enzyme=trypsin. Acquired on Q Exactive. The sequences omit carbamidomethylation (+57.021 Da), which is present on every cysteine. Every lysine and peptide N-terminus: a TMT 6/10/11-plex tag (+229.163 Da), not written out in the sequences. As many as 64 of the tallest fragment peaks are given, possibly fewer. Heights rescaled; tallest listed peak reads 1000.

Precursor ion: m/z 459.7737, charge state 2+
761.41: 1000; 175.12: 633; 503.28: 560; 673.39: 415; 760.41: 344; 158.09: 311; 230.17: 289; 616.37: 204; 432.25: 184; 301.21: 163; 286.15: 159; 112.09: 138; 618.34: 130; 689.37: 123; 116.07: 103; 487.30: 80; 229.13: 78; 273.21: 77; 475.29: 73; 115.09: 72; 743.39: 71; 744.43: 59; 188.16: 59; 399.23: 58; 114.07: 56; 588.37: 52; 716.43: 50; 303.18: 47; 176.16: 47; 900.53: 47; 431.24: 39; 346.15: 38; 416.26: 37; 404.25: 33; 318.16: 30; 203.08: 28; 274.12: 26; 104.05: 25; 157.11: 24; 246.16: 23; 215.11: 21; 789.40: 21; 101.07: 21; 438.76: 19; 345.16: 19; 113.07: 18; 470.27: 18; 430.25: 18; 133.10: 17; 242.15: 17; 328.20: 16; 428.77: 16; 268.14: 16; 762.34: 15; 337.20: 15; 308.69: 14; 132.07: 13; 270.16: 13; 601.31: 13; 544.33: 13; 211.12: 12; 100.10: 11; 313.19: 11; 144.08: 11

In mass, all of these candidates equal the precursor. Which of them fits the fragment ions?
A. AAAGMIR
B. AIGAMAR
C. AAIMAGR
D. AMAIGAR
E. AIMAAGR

D: AMAIGAR.

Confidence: secure, 99%
Ions assigned: 104.05 imm M, 112.09 imm R-NH3, 157.11 y1-H2O, 158.09 y1-NH3, 175.12 y1, 203.08 internal MA, 229.13 y2-NH3, 230.17 whole tag, 242.15 internal AIG, 246.16 y2, 273.21 a1, 286.15 y3-NH3, 301.21 b1, 303.18 y3, 313.19 internal AIGA, 399.23 y4-NH3, 404.25 a2, 416.26 y4, 432.25 b2, 470.27 y5-NH3, 475.29 a3, 487.30 y5, 503.28 b3, 588.37 a4, 601.31 y6-NH3, 616.37 b4, 618.34 y6, 673.39 b5, 716.43 a6, 744.43 b6